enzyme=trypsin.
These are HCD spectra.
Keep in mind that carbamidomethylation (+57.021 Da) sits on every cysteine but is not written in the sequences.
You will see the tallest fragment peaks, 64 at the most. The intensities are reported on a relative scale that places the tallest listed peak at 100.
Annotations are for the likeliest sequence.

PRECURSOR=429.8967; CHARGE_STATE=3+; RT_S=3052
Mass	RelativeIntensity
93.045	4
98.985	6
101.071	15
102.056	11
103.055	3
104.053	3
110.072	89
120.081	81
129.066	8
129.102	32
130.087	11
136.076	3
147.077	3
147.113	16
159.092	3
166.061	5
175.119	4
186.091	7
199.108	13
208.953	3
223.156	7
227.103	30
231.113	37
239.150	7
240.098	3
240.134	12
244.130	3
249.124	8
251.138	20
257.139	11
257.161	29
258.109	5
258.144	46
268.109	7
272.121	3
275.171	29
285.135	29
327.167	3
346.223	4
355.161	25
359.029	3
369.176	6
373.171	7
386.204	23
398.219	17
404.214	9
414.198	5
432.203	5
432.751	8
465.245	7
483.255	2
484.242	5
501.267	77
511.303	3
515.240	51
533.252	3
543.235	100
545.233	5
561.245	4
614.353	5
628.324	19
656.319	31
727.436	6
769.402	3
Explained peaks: 101.071 immonium Q, 102.056 a1, 110.072 immonium H, 120.081 immonium F, 129.102 y1-H2O, 130.087 y1-NH3, 147.113 y1, 199.108 int(PE-CO), 227.103 int(PE), 240.098 int(EQ-H2O), 249.124 a2, 251.138 y4++, 257.139 int(FH-CO), 257.161 y2-H2O, 258.109 int(EQ), 258.144 y2-NH3, 272.121 b4-H2O++, 275.171 y2, 285.135 int(FH), 355.161 int(PEQ), 386.204 y3-H2O, 398.219 int(FHL), 404.214 y3, 432.203 int(FFH), 432.751 y7++, 483.255 y4-H2O, 484.242 y4-NH3, 501.267 y4, 511.303 int(FHLL), 533.252 a4, 543.235 b4-H2O, 561.245 b4, 614.353 y5, 656.319 b5-H2O, 727.436 y6, 769.402 b6-H2O
Proposed sequence: EFFHLLPEQK (prob. 99%)
PTMs: none | Formula: C62H90N14O16 | Precursor error: +1.8 ppm | Explained intensity: 77% | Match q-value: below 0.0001 | Order not fixed by the main ion series: E1-F3